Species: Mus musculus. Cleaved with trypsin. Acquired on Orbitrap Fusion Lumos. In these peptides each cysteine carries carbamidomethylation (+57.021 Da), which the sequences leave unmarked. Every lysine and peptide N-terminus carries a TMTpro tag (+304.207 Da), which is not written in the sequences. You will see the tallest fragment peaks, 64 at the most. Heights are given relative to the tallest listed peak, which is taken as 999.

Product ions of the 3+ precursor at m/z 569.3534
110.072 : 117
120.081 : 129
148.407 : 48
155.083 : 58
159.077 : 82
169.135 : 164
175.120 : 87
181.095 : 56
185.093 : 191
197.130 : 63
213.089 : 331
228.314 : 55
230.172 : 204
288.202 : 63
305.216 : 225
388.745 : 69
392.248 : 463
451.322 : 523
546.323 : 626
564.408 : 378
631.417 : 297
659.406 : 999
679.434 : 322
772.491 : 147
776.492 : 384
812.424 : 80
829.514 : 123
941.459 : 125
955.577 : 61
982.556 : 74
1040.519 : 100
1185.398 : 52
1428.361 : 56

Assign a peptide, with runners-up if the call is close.
SPGLLGTPDLK (prob. 0.99)

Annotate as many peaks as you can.
int. PG (155.083) | int. GT (159.077) | int. PD-CO (185.093) | int. PD (213.089) | whole tag (305.216) | y4++ (388.745) | b1 (392.248) | y1 (451.322) | b3 (546.323) | y2 (564.408) | b4 (659.406) | y3 (679.434) | b5 (772.491) | y4 (776.492) | b6 (829.514)

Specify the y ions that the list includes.
y1, y2, y3 and y4.

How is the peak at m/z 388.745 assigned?
The ion y4++ accounts for m/z 388.745: the last 4 residues (PDLK), charge 2+.